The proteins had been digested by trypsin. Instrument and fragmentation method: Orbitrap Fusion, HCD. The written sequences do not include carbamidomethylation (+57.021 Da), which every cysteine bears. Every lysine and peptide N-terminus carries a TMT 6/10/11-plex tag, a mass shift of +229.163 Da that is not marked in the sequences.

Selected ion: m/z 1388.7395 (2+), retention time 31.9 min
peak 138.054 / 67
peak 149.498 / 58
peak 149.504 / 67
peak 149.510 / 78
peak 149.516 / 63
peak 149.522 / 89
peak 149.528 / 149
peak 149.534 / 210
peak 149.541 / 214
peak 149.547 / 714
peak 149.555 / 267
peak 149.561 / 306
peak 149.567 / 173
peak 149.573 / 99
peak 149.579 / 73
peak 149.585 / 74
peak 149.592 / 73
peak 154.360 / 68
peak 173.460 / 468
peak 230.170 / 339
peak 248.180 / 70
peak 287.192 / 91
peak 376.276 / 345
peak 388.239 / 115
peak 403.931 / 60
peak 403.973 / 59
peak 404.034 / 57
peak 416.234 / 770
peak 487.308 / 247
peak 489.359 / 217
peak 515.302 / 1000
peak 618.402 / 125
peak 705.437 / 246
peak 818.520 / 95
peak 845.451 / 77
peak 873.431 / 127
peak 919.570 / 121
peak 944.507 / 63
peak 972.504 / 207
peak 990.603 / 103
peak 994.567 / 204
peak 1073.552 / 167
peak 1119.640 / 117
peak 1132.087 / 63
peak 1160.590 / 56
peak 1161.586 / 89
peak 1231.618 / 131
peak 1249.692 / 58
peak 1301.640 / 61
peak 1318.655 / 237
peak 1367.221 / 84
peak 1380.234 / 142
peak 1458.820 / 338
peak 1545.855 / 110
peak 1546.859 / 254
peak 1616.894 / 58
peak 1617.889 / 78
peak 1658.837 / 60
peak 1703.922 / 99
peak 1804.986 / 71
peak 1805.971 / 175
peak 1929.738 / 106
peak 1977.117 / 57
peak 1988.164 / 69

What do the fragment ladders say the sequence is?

The precursor is at m/z 1388.7395, its charge is 2+, and its neutral mass is 2775.464 Da.

Beginning at water plus a proton (19.018), read the y ions from the C-terminus:
y1 376.276: +357.258 = K(+229.16)
y2 489.359: +113.083 = L/I
y3 618.402: +129.043 = E
y4 705.437: +87.035 = S
y5 818.520: +113.083 = L/I
y6 919.570: +101.050 = T
y7 990.603: +71.033 = A
y8 1119.640: +129.037 = E
y 1458.820: +339.180 = a gap, left open
y 1545.855: +87.035 = S
y 1616.894: +71.039 = A
y 1703.922: +87.028 = S
y 1804.986: +101.064 = T
Subtracting the last y ion from MH+: 971.49 = a gap, left open

Start at 1.007 (a proton) and follow the b series from the N-terminus:
b1 287.192: +286.185 = G with the terminal +229.16
b2 416.234: +129.042 = E
b3 515.302: +99.068 = V
b 873.431: +358.129 = a gap, left open
b 972.504: +99.073 = V
b 1073.552: +101.048 = T
b 1160.590: +87.038 = S
b 1231.618: +71.028 = A
b 1318.655: +87.037 = S

Result: GEV(358.129 Da)VTSAS(339.180 Da)EATLSELK, incomplete where a mass is shown. Read L as L or I.

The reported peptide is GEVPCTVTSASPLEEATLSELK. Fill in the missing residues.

Gap 358.129 -> PC(cam)T (358.131)
Gap 339.180 -> PLE (339.179)
Whole peptide: calculated 2775.462 Da, measured 2775.464.

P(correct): 99%
Peaks accounted for:
  376.276 y1
  489.359 y2
  618.402 y3
  705.437 y4
  818.520 y5
  919.570 y6
  990.603 y7
  1119.640 y8
  1458.820 y11
  1545.855 y12
  1616.894 y13
  1703.922 y14
  1804.986 y15
  287.192 b1
  416.234 b2
  515.302 b3
  873.431 b6
  972.504 b7
  1073.552 b8
  1160.590 b9
  1231.618 b10
  1318.655 b11
  388.239 a2
  487.308 a3
  944.507 a7
  1380.234 parent-NH3^2
  230.170 intact tag
  1617.889 y13 isotope